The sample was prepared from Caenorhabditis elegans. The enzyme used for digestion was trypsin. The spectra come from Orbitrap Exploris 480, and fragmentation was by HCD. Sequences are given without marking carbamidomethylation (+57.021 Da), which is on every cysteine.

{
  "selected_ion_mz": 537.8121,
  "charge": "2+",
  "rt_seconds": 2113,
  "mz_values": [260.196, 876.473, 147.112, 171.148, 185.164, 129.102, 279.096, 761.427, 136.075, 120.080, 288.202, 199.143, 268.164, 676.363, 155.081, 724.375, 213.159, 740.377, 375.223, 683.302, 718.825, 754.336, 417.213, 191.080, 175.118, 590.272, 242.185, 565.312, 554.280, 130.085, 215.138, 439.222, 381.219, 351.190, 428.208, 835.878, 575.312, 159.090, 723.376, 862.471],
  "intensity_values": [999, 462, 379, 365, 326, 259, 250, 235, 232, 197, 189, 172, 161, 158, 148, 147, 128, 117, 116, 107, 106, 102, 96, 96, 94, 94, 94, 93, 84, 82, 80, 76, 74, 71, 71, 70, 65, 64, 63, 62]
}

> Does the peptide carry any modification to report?
No, nothing to report.

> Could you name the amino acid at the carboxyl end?
Residue: arginine (R).

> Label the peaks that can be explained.
175.118,y1
288.202,y2
575.312,y5
676.363,y6
876.473,y8
199.143,b2
268.164,b3-H2O
171.148,a2

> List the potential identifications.
- VVSLTTADLR (confidence 99%)

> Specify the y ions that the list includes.
y1, y2, y5, y6 and y8.

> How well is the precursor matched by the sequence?
Computed m/z 537.8113, giving +1.5 ppm error.

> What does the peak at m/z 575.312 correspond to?
m/z 575.312 is y5: the last 5 residues (TADLR), charge 1+.